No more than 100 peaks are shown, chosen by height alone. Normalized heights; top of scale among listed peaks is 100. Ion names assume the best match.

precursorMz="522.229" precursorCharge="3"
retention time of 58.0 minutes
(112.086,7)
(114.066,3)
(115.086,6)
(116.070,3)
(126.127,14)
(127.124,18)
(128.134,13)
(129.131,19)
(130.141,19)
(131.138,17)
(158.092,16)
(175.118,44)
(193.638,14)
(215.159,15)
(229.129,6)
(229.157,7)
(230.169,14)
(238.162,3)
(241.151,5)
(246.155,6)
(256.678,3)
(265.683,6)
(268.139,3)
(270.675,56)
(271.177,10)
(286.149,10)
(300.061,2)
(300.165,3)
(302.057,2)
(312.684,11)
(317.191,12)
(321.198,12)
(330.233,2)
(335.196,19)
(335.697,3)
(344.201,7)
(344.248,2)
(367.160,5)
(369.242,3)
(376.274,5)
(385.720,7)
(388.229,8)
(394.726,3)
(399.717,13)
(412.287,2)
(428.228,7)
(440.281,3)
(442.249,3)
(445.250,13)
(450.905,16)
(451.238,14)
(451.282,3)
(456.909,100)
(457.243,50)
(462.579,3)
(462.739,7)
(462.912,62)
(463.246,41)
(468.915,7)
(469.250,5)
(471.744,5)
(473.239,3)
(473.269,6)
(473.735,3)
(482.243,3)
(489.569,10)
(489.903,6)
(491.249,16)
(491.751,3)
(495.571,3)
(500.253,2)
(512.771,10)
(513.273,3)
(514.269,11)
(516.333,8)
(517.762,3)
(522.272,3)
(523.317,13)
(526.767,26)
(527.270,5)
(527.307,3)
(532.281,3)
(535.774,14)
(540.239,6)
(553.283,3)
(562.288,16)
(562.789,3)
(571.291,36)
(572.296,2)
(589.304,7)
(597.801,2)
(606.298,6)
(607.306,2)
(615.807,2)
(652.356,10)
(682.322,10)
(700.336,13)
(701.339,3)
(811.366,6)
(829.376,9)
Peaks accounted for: 175.118 y1+, 246.155 y2+, 317.191 y3+, 388.229 y4+, 445.250 y5+, 193.638 b1++, 229.157 b2++, 158.092 y1-NH3+, 229.129 y2-NH3+, 300.165 y3-NH3+, 428.228 y5-NH3+, 514.269 y6-H3PO4+, 571.291 y7-H3PO4+, 286.149 y7-H3PO4++, 700.336 y8-H3PO4+, 829.376 y9-H3PO4+, 440.281 b2-NH3+, 270.675 b3-H3PO4++, 335.196 b4-H3PO4++, 399.717 b5-H3PO4++, 540.239 b8-H3PO4++, 489.569 precursor-H3PO4+++, 112.086 Imm-R-NH3, 230.169 whole tag, 126.127 reporter ion, 127.124 reporter ion, 128.134 reporter ion, 129.131 reporter ion, 130.141 reporter ion, 131.138 reporter ion, 271.177 b3-H3PO4++ isotope, 335.697 b4-H3PO4++ isotope, 489.903 precursor-H3PO4+++ isotope, 572.296 y7-H3PO4+ isotope, 701.339 y8-H3PO4+ isotope
Proposed peptide: [TMT6plex]-RAT[Phospho]EEGS[Phospho]GAAAR
ID confidence: 0.99
Modified residues: a TMT 6/10/11-plex tag on the N-terminus, phosphorylation on T3 and phosphorylation on S7
Bond coverage: 7 of 11
Observed mass: 1563.665 Da
Residues whose order the peaks leave open: T3-S7

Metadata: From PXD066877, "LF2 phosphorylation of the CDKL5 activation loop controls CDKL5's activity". The biological source of the sample is Chlamydomonas reinhardtii. The sample: method: TMT 6-plex, Q Exactive Plus. Digestion of the proteins employed trypsin. Fragmentation technique: HCD.